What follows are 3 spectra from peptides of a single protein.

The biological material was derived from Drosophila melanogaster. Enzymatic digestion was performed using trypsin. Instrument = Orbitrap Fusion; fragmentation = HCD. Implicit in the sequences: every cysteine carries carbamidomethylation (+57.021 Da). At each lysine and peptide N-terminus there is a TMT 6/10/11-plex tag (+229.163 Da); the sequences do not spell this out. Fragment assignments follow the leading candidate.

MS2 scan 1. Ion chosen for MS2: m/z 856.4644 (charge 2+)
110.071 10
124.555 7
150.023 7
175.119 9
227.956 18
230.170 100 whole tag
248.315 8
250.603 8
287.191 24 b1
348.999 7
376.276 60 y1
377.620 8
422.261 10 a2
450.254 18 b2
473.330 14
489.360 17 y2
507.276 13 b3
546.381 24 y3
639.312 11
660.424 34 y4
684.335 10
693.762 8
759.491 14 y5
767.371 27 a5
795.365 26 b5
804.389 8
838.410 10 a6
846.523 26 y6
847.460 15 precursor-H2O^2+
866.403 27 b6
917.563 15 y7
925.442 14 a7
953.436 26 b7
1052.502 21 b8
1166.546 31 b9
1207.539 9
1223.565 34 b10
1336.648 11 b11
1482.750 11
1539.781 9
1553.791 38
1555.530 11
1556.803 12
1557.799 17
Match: GYGCQASVNGIK
Match confidence: 0.99

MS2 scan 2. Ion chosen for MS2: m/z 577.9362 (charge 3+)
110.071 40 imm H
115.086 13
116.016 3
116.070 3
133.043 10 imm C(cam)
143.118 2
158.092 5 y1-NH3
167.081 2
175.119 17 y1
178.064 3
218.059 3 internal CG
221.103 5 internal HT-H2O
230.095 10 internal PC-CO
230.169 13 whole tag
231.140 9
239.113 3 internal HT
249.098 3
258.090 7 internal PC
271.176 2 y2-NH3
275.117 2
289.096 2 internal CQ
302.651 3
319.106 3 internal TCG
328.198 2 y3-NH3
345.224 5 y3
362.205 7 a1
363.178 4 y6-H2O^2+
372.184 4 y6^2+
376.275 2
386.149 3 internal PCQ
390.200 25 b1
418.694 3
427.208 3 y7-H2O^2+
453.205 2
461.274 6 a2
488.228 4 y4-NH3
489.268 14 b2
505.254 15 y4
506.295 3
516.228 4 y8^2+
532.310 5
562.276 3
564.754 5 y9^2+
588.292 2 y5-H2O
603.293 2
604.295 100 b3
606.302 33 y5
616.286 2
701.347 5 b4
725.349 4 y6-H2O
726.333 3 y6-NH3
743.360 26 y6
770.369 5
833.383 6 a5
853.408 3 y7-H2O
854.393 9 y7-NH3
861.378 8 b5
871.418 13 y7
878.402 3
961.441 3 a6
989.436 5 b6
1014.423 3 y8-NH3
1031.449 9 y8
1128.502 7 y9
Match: CVDPCQHTCGIR
Match confidence: 0.99

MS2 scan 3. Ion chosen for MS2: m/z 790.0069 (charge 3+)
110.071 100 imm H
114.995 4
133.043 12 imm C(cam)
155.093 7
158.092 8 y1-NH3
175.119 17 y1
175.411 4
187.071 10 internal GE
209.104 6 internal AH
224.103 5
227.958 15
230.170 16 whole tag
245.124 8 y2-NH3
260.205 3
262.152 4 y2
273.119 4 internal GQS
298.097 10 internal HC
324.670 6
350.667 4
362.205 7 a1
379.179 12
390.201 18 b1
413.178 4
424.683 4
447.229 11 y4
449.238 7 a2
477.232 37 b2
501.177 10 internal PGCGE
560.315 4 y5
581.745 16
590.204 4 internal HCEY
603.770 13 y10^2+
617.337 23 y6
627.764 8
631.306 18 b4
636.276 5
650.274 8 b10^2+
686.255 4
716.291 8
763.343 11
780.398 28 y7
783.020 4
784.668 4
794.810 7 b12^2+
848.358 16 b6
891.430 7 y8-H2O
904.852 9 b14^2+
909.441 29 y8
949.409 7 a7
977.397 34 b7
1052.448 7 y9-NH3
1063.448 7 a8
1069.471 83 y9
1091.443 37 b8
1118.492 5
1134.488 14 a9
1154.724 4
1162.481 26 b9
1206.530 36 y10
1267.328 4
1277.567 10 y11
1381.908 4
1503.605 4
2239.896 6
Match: CSPGCGENAHCEYGLGQSR
Match confidence: 0.99

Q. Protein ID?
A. Dumpy, isoform Q (dpy, M9PB30).